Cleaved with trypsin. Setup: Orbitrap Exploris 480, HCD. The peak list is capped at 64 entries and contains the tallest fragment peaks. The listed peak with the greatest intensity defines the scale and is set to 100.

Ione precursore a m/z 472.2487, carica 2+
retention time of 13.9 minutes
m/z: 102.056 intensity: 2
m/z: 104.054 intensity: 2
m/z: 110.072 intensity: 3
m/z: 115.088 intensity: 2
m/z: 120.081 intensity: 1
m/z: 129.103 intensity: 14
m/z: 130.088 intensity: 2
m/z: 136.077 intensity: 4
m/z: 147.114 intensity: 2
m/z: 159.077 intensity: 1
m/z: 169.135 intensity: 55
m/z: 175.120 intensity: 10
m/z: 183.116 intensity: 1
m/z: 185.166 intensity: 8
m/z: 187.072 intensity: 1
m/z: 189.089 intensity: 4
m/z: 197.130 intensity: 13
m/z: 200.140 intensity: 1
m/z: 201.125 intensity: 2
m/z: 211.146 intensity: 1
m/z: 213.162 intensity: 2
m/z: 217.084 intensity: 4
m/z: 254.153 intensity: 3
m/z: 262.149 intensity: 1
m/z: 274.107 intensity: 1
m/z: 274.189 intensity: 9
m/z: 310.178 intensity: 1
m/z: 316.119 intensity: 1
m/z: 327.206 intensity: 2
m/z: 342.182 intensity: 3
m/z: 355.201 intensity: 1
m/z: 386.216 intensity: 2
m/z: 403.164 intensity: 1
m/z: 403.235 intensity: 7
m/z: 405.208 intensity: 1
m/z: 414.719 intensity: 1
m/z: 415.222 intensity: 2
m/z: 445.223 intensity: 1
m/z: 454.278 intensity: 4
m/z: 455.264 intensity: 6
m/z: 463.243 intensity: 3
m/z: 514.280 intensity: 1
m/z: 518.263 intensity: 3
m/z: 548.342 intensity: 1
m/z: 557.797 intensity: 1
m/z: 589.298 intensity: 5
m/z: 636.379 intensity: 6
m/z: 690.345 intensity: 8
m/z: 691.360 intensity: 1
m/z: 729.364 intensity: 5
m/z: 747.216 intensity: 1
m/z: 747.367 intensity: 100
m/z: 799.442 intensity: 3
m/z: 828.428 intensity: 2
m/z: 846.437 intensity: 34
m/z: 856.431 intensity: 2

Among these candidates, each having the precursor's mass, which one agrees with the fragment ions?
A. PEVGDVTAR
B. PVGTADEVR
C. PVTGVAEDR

Candidate B. For the b and y ions, the match counts are 2 for A, 11 for B and 6 for C.

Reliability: 99%
Assigned peaks: 102.056 is imm E, 159.077 is int GT, 169.135 is a2, 175.120 is y1, 187.072 is int AD, 197.130 is b2, 254.153 is b3, 274.189 is y2, 316.119 is int ADE, 327.206 is a4, 355.201 is b4, 403.235 is y3, 414.719 is y8-H2O^2, 415.222 is y8-H2O^2 iso1, 463.243 is parent-H2O^2, 518.263 is y4, 589.298 is y5, 690.345 is y6, 729.364 is y7-H2O, 747.367 is y7, 828.428 is y8-H2O, 846.437 is y8